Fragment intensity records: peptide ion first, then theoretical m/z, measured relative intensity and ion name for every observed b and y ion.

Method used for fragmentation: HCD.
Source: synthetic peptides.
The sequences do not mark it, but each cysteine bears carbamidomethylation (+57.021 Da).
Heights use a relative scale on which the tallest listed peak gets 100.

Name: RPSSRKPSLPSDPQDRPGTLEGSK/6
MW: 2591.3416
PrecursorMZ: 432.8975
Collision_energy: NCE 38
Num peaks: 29
147.113 55 y1
234.145 30 y2
254.161 6 b2
291.166 59 y3
292.667 6 b5++
356.714 12 b6++
398.563 5 b11+++
420.209 39 y4
428.225 6 b4
428.890 8 y12+++
436.905 14 b12+++
448.757 19 b8++
469.256 5 b13+++
472.762 6 y9++
505.299 53 b9++
530.275 23 y10++
533.293 9 y5
584.326 8 b5
594.304 12 y11++
595.299 5 y17+++
597.341 15 b11++
602.319 4 b16+++
642.831 4 y12++
653.677 8 b18+++
654.855 100 b12++
691.362 5 y7
722.382 6 y20+++
751.393 8 y21+++
767.410 5 b14++

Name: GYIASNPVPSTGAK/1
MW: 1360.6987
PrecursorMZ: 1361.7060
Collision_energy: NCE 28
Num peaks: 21
275.171 1 y3
334.176 2 b3
376.219 2 y4
405.213 3 b4
463.251 1 y5
492.245 1 b5
560.304 100 y6
606.288 3 b6
659.372 1 y7
703.341 3 b7
756.425 41 y8
802.409 9 b8
870.468 8 y9
899.462 1 b9
957.500 7 y10
986.494 1 b10
1028.537 7 y11
1087.542 2 b11
1141.621 2 y12
1144.563 1 b12
1215.600 2 b13

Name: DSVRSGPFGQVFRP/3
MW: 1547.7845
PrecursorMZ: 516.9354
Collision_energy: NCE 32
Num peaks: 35
116.071 14 y1
203.066 10 b2
210.124 1 y3++
259.658 6 y4++
272.172 15 y2
301.648 12 b6++
323.687 1 y5++
350.175 35 b7++
352.198 6 y6++
419.240 100 y3
423.709 8 b8++
452.220 10 b9++
458.236 10 b4
474.259 4 y8++
502.769 1 y9++
516.249 6 b10++
518.309 90 y4
545.268 4 b5
546.285 2 y10++
565.783 3 b11++
602.289 74 b6
624.336 14 y11++
646.367 24 y5
673.870 21 y12++
699.342 2 b7
703.389 58 y6
717.368 8 b13++
717.386 8 y13++
846.410 25 b8
850.457 12 y7
903.432 18 b9
947.510 1 y8
1031.490 15 b10
1091.563 1 y10
1130.559 1 b11

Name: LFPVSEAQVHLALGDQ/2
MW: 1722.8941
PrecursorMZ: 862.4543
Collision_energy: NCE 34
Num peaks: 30
147.076 100 y1
261.160 79 b2
262.103 50 y2
319.125 40 y3
358.213 21 b3
432.209 45 y4
457.281 4 b4
503.246 23 y5
544.313 2 b5
554.793 5 b10++
590.801 2 y11++
616.330 12 y6
673.356 2 b6
732.378 24 y14++
744.393 2 b7
753.389 77 y7
805.912 2 y15++
852.457 20 y8
872.451 3 b8
971.520 3 b9
980.516 12 y9
1051.553 28 y10
1108.579 8 b10
1180.596 17 y11
1221.663 7 b11
1267.628 96 y12
1292.700 9 b12
1366.696 22 y13
1405.784 3 b13
1463.749 38 y14

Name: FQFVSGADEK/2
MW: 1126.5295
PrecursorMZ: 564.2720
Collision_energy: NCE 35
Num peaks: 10
147.113 16 y1
276.134 76 b2
391.182 21 y3
423.203 14 b3
462.219 10 y4
519.241 27 y5
606.273 81 y6
705.341 44 y7
852.410 100 y8
980.468 2 y9